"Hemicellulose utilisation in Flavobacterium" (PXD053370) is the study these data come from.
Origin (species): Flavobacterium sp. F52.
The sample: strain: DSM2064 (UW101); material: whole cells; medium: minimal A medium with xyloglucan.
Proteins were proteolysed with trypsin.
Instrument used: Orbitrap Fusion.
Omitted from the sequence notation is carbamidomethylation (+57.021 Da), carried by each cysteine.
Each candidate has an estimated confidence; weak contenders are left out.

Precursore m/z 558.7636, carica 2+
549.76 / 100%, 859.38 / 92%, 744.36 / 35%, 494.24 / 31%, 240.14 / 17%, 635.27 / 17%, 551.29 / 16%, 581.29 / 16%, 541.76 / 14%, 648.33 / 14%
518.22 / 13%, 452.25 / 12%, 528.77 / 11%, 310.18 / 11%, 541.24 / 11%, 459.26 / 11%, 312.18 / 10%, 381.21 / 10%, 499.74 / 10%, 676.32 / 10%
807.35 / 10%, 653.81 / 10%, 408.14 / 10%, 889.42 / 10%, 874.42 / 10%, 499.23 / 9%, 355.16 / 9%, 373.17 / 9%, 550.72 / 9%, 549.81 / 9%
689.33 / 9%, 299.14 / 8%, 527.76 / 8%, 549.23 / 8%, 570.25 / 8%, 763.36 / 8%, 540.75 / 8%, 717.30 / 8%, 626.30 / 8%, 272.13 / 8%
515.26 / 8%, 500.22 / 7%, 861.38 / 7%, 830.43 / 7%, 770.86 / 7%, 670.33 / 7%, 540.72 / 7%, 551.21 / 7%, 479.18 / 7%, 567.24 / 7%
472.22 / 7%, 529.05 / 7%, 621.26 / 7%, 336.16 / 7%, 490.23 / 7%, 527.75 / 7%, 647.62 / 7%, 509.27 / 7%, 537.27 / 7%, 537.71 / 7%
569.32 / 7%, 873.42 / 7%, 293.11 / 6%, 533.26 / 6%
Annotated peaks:
| m/z | ion |
|---|---|
| 310.18 | y2 +YK |
| 381.21 | y3 +A |
| 452.25 | y4 +A |
| 581.29 | y5 +E |
| 744.36 | y6 +Y |
| 859.38 | y7 +D |
| 494.24 | y8^2 +K |
| 373.17 | b3 +EKD |
| 807.35 | b7 |
| 240.14 | b2-H2O |
| 355.16 | b3-H2O |
| 518.22 | b4-H2O |
| 549.76 | prec-H2O^2 |
| 408.14 | DYE internal |
| 479.18 | DYEA internal |
Hits: {"EKDYEAAYK": "firm, 99%"}
Modified residues: none | Elemental formula: C50H73N11O18 | Precursor mass error: -0.8 ppm | Bond coverage: 7 of 8 | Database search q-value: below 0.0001 | Observed mass: 1115.513 Da | Order not fixed by the main ion series: Y8-K9